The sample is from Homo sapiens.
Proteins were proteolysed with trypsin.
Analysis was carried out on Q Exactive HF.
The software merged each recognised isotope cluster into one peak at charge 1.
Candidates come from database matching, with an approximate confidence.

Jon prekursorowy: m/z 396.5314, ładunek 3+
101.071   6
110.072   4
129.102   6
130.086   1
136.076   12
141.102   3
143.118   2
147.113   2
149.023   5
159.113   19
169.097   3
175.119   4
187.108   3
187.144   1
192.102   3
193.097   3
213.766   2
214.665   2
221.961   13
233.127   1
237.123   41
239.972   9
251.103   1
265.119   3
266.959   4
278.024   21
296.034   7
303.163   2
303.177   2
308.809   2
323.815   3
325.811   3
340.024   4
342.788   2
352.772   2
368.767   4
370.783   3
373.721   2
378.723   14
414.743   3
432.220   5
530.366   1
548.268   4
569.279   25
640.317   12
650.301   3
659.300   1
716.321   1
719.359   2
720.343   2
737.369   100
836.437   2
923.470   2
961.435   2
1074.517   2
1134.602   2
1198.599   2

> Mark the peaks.
y6+ (737.369), a2+ (237.123), y4+ (569.279), internal SV-CO (159.113), imm. Y (136.076), y5+ (640.317), imm. Q (101.071), y3+ (432.220), y1+ (175.119), b5+ (548.268), imm. H (110.072), internal PA (169.097), internal PA-CO (141.102), internal SV (187.108), b2+ (265.119), y6-NH3+ (720.343), y6-H2O+ (719.359), y8+ (923.470), y7+ (836.437), internal YS (251.103)

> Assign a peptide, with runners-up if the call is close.
1) TYSVPAHQER (confidence 99%)

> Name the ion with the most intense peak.
m/z 737.369 is labelled y6+, which refers to the last 6 residues (PAHQER), charge 1+.

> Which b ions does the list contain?
b2 and b5.

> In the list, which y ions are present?
y1, y3, y4, y5, y6, y7 and y8.

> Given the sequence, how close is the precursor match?
Error -0.6 ppm vs. calculated m/z 396.5316.